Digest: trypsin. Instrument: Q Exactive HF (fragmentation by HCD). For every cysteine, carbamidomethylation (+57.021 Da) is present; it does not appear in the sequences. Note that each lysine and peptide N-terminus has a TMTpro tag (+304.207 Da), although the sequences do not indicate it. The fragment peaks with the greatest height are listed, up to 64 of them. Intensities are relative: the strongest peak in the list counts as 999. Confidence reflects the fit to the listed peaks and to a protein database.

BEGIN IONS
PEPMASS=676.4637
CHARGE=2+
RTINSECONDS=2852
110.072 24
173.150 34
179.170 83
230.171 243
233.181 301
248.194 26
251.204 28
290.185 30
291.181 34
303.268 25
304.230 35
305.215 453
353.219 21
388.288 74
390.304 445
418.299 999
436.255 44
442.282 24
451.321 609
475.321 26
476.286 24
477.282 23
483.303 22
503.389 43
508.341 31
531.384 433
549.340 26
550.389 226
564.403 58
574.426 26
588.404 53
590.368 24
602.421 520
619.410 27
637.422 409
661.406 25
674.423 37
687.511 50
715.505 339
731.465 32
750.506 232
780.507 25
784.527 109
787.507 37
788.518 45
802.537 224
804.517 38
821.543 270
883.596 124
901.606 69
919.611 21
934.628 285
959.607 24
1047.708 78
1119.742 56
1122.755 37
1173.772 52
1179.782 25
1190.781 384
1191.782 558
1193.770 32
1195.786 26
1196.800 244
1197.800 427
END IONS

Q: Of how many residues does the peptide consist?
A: It has 7 residues.

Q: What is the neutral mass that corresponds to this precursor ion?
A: In daltons, 1350.913, from (m/z − 1.00728) × 2.

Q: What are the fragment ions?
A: 451.321 -> y1 | 550.389 -> y2 | 637.422 -> y3 | 750.506 -> y4 | 821.543 -> y5 | 934.628 -> y6 | 418.299 -> b1 | 531.384 -> b2 | 602.421 -> b3 | 715.505 -> b4 | 802.537 -> b5 | 901.606 -> b6 | 619.410 -> y3-H2O | 804.517 -> y5-NH3 | 784.527 -> b5-H2O | 883.596 -> b6-H2O | 390.304 -> a1 | 503.389 -> a2 | 574.426 -> a3 | 687.511 -> a4 | 305.215 -> whole tag

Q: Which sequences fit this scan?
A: IIALSVK
Match confidence: 0.99

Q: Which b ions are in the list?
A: b1, b2, b3, b4, b5 and b6.

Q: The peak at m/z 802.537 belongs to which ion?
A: m/z 802.537 is identified as b5, representing the first 5 residues (IIALS), charge 1+.

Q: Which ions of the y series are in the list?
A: y1, y2, y3, y4, y5 and y6.

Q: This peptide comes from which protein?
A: Small ribosomal subunit protein uS15m (MRPS15, P82914), residues 129 to 135.